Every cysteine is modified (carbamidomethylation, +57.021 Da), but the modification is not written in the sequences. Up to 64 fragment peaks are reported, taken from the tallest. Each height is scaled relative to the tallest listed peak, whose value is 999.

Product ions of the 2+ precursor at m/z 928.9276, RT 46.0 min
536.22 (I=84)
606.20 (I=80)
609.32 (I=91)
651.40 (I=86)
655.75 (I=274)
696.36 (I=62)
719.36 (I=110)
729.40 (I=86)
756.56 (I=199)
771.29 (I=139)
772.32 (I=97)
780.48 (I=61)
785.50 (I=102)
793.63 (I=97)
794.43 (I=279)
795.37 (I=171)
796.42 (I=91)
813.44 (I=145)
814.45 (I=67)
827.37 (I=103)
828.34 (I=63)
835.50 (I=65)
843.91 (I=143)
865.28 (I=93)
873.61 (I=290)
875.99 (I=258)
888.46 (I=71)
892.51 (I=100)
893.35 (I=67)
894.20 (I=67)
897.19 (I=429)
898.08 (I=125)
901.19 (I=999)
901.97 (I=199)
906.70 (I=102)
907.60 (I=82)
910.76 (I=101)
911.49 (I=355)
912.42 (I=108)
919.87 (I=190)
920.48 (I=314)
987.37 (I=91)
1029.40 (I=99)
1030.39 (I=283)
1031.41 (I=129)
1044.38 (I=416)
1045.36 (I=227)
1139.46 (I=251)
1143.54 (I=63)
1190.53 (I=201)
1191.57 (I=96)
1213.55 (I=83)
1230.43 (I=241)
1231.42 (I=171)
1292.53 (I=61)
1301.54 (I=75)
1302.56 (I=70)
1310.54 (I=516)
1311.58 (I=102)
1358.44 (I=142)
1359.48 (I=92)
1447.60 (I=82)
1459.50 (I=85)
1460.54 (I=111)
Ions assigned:
609.32: b7-H2O
651.40: y10++
794.43: y13++
813.44: b8
814.45: b8 isotope
827.37: y6
828.34: y6 isotope
843.91: y14++
919.87: precursor-H2O++
987.37: y7
1030.39: b10
1031.41: b10 isotope
1044.38: y8
1045.36: y8 isotope
1230.43: y9
1231.42: y9 isotope
1292.53: b12
1301.54: y10
1302.56: y10 isotope
1358.44: y11
1359.48: y11 isotope
1459.50: y12
Top candidate: GLVQTGAWGCFDEFNR
Certainty: confident
Alternative assignments: none
Mods: only the fixed ones
Monoisotopic mass: 1855.8312 Da
Bond coverage: 10 of 15
Residues whose order the peaks leave open: G1-L2, F11-D12, E13-R16

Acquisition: Conditions of this sample: run type: standard; material: synthetic tryptic peptide pool. MS2 spectra: CID, acquired on Orbitrap Fusion ETD. Fragment tolerance: 0.5 m/z. No biological sample was used; the peptides were synthesised.